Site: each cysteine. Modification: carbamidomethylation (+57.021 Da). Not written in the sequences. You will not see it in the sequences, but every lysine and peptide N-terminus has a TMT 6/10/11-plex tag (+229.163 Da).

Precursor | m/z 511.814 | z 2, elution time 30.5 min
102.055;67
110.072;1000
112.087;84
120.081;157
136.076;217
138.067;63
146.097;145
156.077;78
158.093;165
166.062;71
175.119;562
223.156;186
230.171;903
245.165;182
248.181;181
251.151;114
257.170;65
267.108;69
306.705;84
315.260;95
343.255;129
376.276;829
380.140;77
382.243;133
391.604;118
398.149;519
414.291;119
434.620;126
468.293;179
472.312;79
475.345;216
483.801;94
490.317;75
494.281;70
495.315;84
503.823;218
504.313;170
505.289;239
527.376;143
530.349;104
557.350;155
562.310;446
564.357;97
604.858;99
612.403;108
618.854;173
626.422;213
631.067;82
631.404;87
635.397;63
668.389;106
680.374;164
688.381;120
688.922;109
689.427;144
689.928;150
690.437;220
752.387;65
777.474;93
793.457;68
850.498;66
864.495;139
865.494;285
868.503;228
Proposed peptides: {"IAIYSAR": "95%"}
Molecular formula: C44[13C]4H80N11[15N]O12
Monoisotopic mass: 1021.6123 Da
Bond coverage: 6 of 6
From protein: XPC complex subunit, DNA damage recognition and repair factor (Xpc, D4A3D8)
Location: 371-377
Species: Rattus norvegicus
Precursor neutral mass: 1021.613 Da
Ions assigned: 112.087 -> immonium R-NH3; 136.076 -> immonium Y; 158.093 -> y1-NH3; 175.119 -> y1; 230.171 -> whole tag; 315.260 -> a1; 343.255 -> b1; 414.291 -> b2; 527.376 -> b3; 680.374 -> y6; 690.437 -> b4; 777.474 -> b5

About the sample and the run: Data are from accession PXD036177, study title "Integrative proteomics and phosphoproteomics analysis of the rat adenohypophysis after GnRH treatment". Derived from Rattus norvegicus. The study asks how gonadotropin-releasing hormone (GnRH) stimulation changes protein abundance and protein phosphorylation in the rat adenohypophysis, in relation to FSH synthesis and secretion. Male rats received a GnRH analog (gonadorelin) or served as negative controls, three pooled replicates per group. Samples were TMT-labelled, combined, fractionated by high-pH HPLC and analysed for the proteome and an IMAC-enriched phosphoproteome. Sample details: material: adenohypophysis; multiplexed conditions: negative control and GnRH (gonadorelin) treated. Digestion was done with trypsin. Mass spectrometer: Q Exactive HF. Fragmentation method: HCD.